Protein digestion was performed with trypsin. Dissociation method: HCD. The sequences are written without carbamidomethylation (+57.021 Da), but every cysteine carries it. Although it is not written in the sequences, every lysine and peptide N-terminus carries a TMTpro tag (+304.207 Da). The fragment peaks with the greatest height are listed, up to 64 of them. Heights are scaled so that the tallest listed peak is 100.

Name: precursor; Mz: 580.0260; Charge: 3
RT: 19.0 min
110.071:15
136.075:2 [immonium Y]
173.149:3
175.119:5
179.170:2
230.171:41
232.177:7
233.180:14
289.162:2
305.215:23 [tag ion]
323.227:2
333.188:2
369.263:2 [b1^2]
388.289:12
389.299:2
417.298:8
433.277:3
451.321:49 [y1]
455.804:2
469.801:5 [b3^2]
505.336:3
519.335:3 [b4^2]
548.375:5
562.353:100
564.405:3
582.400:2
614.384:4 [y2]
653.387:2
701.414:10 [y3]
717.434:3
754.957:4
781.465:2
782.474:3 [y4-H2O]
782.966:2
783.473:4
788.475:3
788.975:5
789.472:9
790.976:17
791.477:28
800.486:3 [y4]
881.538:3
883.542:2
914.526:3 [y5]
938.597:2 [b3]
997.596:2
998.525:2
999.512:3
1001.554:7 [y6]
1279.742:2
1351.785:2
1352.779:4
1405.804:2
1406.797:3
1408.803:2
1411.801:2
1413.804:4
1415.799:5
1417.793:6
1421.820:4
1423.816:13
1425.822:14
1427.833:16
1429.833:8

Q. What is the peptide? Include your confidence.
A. KSNVSYK, 0.99